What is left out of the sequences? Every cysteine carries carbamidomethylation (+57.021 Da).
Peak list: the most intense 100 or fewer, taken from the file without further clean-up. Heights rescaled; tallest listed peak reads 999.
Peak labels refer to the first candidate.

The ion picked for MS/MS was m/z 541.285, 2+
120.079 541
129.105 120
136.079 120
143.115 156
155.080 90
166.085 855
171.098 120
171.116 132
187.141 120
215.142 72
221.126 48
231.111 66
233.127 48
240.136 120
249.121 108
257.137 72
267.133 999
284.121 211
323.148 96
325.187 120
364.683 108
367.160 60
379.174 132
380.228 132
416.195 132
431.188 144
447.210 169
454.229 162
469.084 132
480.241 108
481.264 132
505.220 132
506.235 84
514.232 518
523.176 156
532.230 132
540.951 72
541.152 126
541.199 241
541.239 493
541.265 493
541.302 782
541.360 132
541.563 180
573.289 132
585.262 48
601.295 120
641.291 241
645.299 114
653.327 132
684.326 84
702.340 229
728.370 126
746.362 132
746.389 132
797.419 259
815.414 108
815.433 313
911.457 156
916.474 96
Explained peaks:
120.08: imm(F)
143.12: a2
155.08: internal PG
166.09: y1
171.12: b2
249.12: y2-H2O
267.13: y2
284.12: internal PGE
325.19: b4
431.19: internal PGEF
454.23: b5
481.26: y4
601.30: b6
684.33: b7-H2O
702.34: b7
797.42: b8-H2O
815.43: b8
911.46: y8
916.47: b9
Sequences that fit:
1. VAPGEFTITF [99%]
Chemical formula: C52H76N10O15; Calculated mass: 1080.5492 Da; Bonds covered: 7 of 9; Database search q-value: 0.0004

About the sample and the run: The digesting enzyme was trypsin. How were the ions fragmented? By HCD.